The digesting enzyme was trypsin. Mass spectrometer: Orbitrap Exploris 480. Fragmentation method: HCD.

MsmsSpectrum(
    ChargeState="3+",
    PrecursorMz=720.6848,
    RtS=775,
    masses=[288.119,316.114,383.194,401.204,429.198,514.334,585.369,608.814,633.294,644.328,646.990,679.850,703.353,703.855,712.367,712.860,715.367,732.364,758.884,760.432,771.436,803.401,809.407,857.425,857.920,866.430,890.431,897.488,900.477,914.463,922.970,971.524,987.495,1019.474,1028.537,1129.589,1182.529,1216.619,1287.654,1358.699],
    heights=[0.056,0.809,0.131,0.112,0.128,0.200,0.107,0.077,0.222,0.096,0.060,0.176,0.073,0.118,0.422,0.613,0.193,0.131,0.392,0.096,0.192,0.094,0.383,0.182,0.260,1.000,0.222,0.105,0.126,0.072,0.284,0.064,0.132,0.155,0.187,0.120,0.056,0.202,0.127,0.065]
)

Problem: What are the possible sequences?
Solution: ADEINTSAAASTGAEGEAPAAKK, probability 0.99

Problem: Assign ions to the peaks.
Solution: 514.334 y5; 585.369 y6; 771.436 y8; 900.477 y9; 971.524 y10; 1028.537 y11; 1129.589 y12; 1216.619 y13; 608.814 y13++; 1287.654 y14; 644.328 y14++; 1358.699 y15; 679.850 y15++; 715.367 y16++; 758.884 y17++; 809.407 y18++; 866.430 y19++; 922.970 y20++; 987.495 y21++; 316.114 b3; 429.198 b4; 857.425 y19-H2O++; 857.920 y19-NH3++; 914.463 y20-NH3++; 288.119 a3; 401.204 a4

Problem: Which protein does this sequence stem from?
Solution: Small ribosomal subunit protein uS11 (rpsK, Q1D750), residues 2 to 24.

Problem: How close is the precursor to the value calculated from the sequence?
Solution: Using the theoretical m/z of 720.6853, one obtains an error of -0.8 ppm.